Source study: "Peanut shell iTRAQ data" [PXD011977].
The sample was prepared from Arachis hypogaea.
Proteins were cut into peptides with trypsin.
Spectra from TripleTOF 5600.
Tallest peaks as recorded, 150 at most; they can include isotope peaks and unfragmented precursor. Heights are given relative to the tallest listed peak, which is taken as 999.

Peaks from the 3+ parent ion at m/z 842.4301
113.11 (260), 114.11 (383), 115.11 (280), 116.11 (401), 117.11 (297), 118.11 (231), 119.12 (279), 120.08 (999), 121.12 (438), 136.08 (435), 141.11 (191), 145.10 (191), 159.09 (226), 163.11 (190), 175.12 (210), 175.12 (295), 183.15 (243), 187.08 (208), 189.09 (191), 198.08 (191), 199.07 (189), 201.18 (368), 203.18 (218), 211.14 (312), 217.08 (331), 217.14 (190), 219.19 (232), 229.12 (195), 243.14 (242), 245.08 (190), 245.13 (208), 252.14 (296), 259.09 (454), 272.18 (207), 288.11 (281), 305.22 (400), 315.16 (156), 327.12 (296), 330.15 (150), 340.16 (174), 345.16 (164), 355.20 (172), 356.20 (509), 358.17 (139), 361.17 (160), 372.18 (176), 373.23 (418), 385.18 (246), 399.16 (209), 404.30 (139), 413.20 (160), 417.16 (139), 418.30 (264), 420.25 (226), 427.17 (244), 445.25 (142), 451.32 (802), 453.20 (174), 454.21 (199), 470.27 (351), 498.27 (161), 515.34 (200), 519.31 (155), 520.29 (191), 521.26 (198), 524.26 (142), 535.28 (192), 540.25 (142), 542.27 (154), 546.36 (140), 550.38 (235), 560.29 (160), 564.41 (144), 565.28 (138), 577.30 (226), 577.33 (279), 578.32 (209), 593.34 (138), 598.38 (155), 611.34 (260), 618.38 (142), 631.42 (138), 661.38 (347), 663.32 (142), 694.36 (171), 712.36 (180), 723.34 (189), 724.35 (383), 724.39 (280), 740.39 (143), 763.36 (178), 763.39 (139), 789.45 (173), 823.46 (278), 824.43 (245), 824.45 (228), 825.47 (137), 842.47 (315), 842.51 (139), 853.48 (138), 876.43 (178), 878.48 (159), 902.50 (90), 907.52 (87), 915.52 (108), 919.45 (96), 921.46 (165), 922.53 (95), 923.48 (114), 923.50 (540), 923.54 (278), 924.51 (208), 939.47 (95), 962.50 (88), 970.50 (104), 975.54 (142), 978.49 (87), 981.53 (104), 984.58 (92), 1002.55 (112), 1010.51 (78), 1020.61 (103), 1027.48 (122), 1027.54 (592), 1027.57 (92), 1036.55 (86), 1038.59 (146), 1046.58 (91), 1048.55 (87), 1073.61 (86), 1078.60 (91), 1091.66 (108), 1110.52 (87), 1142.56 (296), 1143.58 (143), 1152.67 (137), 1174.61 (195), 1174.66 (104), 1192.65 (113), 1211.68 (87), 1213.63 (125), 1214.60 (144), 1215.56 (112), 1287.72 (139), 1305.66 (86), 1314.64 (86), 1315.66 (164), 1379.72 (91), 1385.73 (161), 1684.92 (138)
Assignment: TDAPIITADELATADGFVFGFPTR (confidence 90%)
Modified residues: none
Elemental formula: C115H173N27O37
Monoisotopic mass: 2524.2486 Da
Intensity explained: 23%
Bonds covered: 14 of 23
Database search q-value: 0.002
Order not fixed by the main ion series: T1-D2, P4-I6, T7-E10, L11-A12, T13-A14, P22-T23
Peak labels:
  113.11 reporter
  114.11 reporter
  115.11 reporter
  116.11 reporter
  117.11 reporter
  118.11 reporter
  119.12 reporter
  175.12 y1
  199.07 b2-H2O
  217.08 b2
  252.14 y4-NH3++
  288.11 b3
  355.20 y3-H2O
  373.23 y3
  520.29 y4
  560.29 y5-NH3
  577.30 y5
  593.34 b6-H2O
  611.34 b6
  694.36 b7-H2O
  724.39 y6
  823.46 y7
  970.50 y8
  1010.51 y9-NH3
  1027.48 b10
  1027.54 y9
  1142.56 y10
  1314.64 y12